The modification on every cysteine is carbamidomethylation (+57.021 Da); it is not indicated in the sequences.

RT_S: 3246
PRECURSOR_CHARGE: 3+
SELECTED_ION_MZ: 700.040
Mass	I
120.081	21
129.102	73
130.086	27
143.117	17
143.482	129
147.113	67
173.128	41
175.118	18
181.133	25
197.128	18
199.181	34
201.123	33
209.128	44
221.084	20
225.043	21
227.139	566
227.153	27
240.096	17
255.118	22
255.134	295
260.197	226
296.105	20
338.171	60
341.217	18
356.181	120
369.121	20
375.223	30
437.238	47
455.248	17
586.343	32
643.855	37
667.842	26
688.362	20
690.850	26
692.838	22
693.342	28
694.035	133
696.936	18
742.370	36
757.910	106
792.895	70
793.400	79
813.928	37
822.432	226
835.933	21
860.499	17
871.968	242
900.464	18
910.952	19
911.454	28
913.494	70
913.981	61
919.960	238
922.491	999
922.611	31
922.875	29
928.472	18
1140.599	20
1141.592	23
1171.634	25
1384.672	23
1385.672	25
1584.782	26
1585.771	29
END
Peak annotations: 147.113 y1 +K | 260.197 y2 +L | 375.223 y3 +D | 586.343 y10^2 | 643.855 y11^2 +D | 757.910 y13^2 +DL | 822.432 y14^2 +E | 871.968 y15^2 +V | 922.491 y16^2 +T | 255.134 b2 +(+26)-EV | 356.181 b3 +T | 455.248 b4 +V | 919.960 b16^2 | 129.102 y1-18 | 130.086 y1-17 | 913.494 y16-18^2 | 913.981 y16-17^2 | 338.171 b3-18 | 437.238 b4-18 | 910.952 b16-18^2 | 911.454 b16-17^2 | 227.139 a2 | 694.035 parent-18^3 | 173.128 internal-VT-28 | 201.123 internal-VT
Peptide call: (+26)-EVTVEDLDEKRAQIADLK
Match confidence: 85%
Could also be: another sequence or form 15%
Mods: an acetaldehyde adduct on the N-terminus; Intensity explained: 77%; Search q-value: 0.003; Species: Caenorhabditis elegans; Neutral mass: 2097.098 Da; Order taken from the database: E1-V2, D6-L7, E9-A15

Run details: Source species: Caenorhabditis elegans. The sample: treatment: BS3 cross-linking; dose: 0.5 mM BS3; extract: in-gel trypsin digest of cross-linked bands. For digestion, trypsin was used. Measurements were performed with Orbitrap Ascend as the instrument.